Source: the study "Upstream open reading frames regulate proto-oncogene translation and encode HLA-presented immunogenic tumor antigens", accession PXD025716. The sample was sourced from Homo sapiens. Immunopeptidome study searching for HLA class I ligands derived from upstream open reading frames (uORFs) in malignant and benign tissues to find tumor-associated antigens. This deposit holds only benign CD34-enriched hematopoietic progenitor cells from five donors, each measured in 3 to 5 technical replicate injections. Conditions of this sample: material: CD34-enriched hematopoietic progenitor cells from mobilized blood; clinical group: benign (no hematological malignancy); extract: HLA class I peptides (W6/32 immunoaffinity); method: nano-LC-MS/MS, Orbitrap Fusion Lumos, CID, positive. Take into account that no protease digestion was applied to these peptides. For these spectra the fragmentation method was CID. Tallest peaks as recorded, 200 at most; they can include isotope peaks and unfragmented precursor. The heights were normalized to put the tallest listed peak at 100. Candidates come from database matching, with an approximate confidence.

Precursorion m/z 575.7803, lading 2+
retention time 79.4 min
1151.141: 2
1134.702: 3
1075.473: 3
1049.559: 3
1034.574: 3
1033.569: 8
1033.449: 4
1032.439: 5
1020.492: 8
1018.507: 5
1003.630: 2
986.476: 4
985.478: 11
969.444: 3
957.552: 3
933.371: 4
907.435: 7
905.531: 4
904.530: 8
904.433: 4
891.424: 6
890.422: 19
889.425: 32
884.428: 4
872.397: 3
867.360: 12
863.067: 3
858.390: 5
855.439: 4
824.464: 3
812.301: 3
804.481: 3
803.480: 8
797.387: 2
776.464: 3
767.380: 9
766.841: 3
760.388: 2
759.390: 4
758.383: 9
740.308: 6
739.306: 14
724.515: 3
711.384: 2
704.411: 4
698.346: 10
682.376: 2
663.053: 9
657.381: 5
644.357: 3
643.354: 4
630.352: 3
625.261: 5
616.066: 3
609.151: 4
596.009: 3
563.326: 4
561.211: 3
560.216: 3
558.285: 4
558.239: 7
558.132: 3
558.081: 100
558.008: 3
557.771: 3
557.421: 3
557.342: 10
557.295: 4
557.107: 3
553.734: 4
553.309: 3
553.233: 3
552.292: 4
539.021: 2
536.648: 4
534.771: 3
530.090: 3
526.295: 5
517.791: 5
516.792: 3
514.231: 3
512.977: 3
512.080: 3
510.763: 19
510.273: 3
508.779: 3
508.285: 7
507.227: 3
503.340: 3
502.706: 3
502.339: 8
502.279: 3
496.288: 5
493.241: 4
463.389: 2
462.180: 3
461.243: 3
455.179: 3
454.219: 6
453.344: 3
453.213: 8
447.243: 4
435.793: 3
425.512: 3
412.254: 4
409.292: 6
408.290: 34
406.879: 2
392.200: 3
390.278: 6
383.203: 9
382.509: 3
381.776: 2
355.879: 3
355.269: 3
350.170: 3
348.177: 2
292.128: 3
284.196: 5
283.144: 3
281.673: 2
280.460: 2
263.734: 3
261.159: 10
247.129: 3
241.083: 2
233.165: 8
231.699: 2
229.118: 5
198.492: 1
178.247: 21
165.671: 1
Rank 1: GLIQNGDWTF
Assignment confidence: high, 90%
Modifications: none | Theoretical neutral mass: 1149.5455 Da | Matched intensity: 12% | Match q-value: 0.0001
Peaks accounted for:
284.196  b3
412.254  b4
453.213  y3
508.285  b5-H2O
526.295  b5
625.261  y5
698.346  b7
739.306  y6
740.308  y6 isotope
867.360  y7
884.428  b8
985.478  b9
986.476  b9 isotope
Likely interfering peptide: FLMDFIHQV (2+, m/z 575.29): b2 261.159, y3 383.203, b3 392.200, y4 496.288, b4 507.227, y5 643.354, y6 758.383, b6 767.380, y7 889.425, b7 904.433